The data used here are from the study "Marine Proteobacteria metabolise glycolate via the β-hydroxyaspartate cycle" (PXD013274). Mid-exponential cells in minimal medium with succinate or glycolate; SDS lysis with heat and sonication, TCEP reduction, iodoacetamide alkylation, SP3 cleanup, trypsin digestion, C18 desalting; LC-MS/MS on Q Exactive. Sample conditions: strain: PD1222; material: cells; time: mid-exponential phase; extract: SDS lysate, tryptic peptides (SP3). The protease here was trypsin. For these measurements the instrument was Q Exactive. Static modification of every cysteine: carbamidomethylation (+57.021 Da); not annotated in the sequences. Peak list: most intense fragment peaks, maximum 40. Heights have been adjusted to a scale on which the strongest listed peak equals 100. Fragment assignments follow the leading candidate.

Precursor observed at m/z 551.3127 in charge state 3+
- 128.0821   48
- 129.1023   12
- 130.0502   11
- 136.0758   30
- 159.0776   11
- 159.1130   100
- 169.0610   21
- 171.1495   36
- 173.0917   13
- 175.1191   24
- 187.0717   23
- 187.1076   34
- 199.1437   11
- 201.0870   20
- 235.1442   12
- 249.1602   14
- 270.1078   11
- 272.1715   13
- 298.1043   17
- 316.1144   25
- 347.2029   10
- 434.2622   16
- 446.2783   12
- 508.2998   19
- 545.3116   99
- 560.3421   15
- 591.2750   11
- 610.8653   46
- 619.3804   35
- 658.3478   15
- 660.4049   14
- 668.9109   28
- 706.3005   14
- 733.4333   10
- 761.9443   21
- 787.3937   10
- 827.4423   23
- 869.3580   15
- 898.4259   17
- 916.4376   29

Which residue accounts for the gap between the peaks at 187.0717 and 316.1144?
The spacing of 129.0427 matches glutamate (E), whose residue mass is 129.0426.

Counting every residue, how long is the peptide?
15 amino acid residues.

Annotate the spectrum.
545.3116: precursor-H2O+++, 610.8653: y11-NH3++, 619.3804: y11++, 668.9109: y12++, 316.1144: b3, 175.1191: y1, 187.0717: b2, 169.0610: b2-H2O, 761.9443: y14++, 508.2998: y14+++, 298.1043: b3-H2O, 434.2622: y8++, 560.3421: y10-NH3++, 660.4049: y12-NH3++, 272.1715: y2, 446.2783: y12+++, 159.0776: a2, 733.4333: y13++

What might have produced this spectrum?
EGEVTIRPIAGTRPR
Conf.: 99%
Also possible: none found